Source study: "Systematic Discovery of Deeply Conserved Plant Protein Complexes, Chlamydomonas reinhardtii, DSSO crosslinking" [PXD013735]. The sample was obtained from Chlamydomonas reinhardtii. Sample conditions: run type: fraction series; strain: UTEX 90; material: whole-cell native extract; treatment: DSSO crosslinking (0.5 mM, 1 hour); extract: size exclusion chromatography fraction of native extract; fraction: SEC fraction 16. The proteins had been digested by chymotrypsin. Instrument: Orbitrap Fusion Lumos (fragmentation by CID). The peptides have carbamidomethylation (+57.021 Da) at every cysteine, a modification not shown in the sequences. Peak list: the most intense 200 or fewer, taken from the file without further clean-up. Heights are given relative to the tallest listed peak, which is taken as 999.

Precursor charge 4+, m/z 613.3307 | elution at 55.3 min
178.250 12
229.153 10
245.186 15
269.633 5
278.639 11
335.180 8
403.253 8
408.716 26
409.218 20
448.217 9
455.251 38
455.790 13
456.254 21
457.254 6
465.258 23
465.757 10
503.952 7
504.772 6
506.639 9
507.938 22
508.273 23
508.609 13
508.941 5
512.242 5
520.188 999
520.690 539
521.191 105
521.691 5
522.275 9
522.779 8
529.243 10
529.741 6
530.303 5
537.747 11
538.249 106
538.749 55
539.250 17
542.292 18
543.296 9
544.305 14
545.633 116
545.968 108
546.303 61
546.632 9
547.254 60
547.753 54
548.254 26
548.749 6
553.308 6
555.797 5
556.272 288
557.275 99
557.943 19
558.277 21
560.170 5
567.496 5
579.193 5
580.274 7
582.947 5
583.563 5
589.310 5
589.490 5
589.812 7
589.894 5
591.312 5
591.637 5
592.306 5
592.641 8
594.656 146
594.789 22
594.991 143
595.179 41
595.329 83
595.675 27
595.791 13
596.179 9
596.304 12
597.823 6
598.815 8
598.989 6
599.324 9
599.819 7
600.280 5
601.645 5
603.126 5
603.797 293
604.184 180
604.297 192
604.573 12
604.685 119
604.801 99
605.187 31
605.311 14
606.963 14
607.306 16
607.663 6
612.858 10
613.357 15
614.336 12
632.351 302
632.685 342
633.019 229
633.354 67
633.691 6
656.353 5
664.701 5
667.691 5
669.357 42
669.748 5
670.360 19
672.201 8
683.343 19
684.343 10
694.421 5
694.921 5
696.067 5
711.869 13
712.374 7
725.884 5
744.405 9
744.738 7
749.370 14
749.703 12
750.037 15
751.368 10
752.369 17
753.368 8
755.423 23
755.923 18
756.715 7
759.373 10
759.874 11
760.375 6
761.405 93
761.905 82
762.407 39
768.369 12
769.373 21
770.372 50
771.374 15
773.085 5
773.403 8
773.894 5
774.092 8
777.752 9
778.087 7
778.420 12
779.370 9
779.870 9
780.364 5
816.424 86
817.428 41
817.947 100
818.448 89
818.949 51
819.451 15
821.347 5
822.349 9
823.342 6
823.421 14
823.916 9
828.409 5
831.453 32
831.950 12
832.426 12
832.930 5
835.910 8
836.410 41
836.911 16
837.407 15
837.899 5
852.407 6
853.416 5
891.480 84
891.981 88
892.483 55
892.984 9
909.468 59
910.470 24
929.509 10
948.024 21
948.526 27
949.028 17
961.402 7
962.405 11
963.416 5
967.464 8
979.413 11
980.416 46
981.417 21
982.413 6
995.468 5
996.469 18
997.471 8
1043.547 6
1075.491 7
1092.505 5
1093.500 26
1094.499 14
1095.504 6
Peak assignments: y5 = 556.272 | y5 2+ = 278.639 | y6 +L = 669.357 | y6 2+ = 335.180 | y7 +F = 816.424 | y7 2+ = 408.716 | y8 +I = 929.509 | y8 2+ = 465.258 | y20 4+ = 542.292 | b14 2+ = 711.869 | b15 2+ +V = 761.405 | b15 3+ = 507.938 | b16 2+ +I = 817.947 | b16 3+ = 545.633 | b17 2+ +F = 891.480 | b17 3+ = 594.656 | b18 2+ +L = 948.024 | b18 3+ = 632.351 | b19 3+ +P = 664.701 | b22 3+ +THT = 777.752 | y5-H2O 2+ = 269.633 | y7 2+ iso1 = 409.218 | y8 2+ iso1 = 465.757 | b15 3+ iso1 = 508.273 | b15 3+ iso2 = 508.609 | b15 3+ iso3 = 508.941 | b16 3+ iso1 = 545.968 | b16 3+ iso2 = 546.303 | b16 3+ iso3 = 546.632 | y5 iso1 = 557.275 | y5 iso2 = 558.277 | b17 3+ iso1 = 594.991 | b17 3+ iso2 = 595.329 | b18 3+ iso1 = 632.685 | b18 3+ iso2 = 633.019 | b18 3+ iso3 = 633.354 | y6 iso1 = 670.360 | b14 2+ iso1 = 712.374 | b15 2+ iso1 = 761.905 | b15 2+ iso2 = 762.407 | b22 3+ iso1 = 778.087 | b22 3+ iso2 = 778.420 | y7 iso1 = 817.428 | b16 2+ iso1 = 818.448 | b16 2+ iso2 = 818.949 | b16 2+ iso3 = 819.451 | b17 2+ iso1 = 891.981 | b17 2+ iso2 = 892.483 | b17 2+ iso3 = 892.984 | b18 2+ iso1 = 948.526 | b18 2+ iso2 = 949.028
Leading candidate: AGRVEQGVVKPGDEVIFLPTHTT [low, 60%]; else another sequence or form [low, 40%]